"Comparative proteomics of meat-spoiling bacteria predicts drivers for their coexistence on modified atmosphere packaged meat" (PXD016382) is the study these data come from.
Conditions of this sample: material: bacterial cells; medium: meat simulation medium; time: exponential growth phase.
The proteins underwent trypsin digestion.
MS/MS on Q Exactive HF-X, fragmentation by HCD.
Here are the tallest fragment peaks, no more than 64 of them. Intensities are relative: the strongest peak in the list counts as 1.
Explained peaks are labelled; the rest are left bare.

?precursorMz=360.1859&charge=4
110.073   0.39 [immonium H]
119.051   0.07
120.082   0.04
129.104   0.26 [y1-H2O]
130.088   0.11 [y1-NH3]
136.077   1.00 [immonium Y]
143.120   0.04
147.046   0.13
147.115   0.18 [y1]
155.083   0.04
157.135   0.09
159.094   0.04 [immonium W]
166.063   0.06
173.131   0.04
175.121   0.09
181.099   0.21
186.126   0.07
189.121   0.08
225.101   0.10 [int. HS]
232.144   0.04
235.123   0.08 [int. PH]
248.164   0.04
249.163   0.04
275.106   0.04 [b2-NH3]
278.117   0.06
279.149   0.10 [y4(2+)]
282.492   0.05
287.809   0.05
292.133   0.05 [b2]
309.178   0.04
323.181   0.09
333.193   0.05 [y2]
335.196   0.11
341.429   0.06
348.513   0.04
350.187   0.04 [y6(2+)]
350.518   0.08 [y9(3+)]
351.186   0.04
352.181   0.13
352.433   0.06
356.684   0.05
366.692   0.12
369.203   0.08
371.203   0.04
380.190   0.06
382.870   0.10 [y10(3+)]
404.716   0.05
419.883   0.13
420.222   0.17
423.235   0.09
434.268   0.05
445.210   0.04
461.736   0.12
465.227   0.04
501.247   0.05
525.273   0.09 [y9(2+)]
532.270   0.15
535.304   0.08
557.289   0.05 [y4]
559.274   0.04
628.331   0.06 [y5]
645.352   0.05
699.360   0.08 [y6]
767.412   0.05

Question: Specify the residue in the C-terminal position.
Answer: K, that is, lysine.

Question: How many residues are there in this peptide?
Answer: Number of residues: 12.

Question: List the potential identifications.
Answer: {"YQPHNVAAHSWK": 0.99}

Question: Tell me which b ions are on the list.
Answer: b2.